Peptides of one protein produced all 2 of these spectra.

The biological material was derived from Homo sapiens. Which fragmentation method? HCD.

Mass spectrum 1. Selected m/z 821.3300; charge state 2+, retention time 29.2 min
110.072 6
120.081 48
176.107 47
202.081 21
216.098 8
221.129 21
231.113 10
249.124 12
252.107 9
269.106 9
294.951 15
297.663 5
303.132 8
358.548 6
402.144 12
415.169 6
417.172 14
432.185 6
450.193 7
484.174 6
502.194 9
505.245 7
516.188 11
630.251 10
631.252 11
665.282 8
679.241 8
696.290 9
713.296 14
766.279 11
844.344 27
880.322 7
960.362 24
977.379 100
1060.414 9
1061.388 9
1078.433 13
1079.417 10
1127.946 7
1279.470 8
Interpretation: FTNSNTPNSYNHMD
Confidence: 0.99
Assignments: 402.14 y3 | 516.19 y4 | 679.24 y5 | 766.28 y6 | 880.32 y7 | 977.38 y8 | 1078.43 y9 | 249.12 b2 | 450.19 b4 | 665.28 b6 | 960.36 y8-NH3 | 1060.41 y9-H2O | 1061.39 y9-NH3 | 631.25 y11-H2O++ | 231.11 b2-H2O | 432.19 b4-H2O | 221.13 a2 | 202.08 int. NS | 216.10 int. TN | 252.11 int. NH | 269.11 int. HM | 303.13 int. TNS | 415.17 int. YNH | 417.17 int. TNSN | 713.30 int. PNSYNH | 110.07 imm(H) | 120.08 imm(F)

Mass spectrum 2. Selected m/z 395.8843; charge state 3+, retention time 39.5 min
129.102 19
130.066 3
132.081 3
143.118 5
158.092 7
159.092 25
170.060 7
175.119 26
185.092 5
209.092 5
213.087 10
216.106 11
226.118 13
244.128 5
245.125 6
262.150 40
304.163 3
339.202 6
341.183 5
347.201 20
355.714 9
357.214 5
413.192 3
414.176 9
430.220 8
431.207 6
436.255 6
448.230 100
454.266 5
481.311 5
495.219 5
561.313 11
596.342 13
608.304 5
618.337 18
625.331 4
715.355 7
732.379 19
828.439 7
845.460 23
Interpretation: PDKLNGLWSR
Confidence: 0.99
Assignments: 175.12 y1 | 262.15 y2 | 448.23 y3 | 561.31 y4 | 618.34 y5 | 732.38 y6 | 845.46 y7 | 213.09 b2 | 341.18 b3 | 454.27 b4 | 625.33 b6 | 158.09 y1-NH3 | 245.13 y2-NH3 | 430.22 y3-H2O | 431.21 y3-NH3 | 216.11 y3-NH3++ | 715.36 y6-NH3 | 828.44 y7-NH3 | 436.26 b4-H2O | 608.30 b6-NH3 | 304.16 b6-H2O++ | 185.09 a2 | 244.13 int. DK | 357.21 int. DKL | 159.09 imm(W)

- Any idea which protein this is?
  Torsin-1A-interacting protein 1 (TOR1AIP1, Q5JTV8).

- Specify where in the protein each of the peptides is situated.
  FTNSNTPNSYNHMD (540-553), PDKLNGLWSR (554-563).

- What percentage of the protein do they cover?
  4% (24 of 583 residues).